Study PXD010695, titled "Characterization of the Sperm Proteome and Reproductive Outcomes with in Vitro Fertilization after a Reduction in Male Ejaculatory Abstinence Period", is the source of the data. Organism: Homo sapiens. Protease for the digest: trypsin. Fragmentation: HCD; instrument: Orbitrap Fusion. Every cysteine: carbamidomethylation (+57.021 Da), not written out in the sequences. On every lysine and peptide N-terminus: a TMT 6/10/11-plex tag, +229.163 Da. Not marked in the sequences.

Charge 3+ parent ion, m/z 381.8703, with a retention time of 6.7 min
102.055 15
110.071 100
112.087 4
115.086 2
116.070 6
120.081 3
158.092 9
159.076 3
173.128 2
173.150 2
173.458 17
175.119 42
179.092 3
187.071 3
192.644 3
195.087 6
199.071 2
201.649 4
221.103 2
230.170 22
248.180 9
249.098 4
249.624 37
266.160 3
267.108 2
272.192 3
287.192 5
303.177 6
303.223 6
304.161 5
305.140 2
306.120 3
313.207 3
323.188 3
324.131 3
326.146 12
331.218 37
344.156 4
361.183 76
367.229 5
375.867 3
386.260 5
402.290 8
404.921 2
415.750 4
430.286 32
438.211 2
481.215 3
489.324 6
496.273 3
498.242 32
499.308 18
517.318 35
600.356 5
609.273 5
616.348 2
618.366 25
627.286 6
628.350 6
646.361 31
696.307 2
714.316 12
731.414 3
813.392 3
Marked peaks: 175.12 is y1, 304.16 is y2, 361.18 is y3, 498.24 is y4, 249.62 is y4++, 627.29 is y5, 714.32 is y6, 813.39 is y7, 331.22 is b1, 430.29 is b2, 517.32 is b3, 646.36 is b4, 158.09 is y1-NH3, 344.16 is y3-NH3, 481.22 is y4-NH3, 609.27 is y5-H2O, 305.14 is y5-H2O++, 696.31 is y6-H2O, 499.31 is b3-H2O, 628.35 is b4-H2O, 303.22 is a1, 402.29 is a2, 489.32 is a3, 618.37 is a4, 375.87 is parent-H2O+++, 159.08 is int GE-CO, 187.07 is int GE, 195.09 is int HG, 249.10 is int EH-H2O, 267.11 is int EH, 306.12 is int EHG-H2O, 324.13 is int EHG, 102.06 is imm E, 110.07 is imm H, 112.09 is imm R-NH3, 230.17 is intact tag
What it could be: {"TVSEHGER": "confident, 99%"}
Modifications: only the fixed ones
Molecular formula: C44[13C]4H79N14[15N]O17
Precursor error: +0.7 ppm
Bond coverage: 7 of 7
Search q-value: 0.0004
Organism: Homo sapiens
Precursor neutral mass: 1142.589 Da
Order taken from the database: none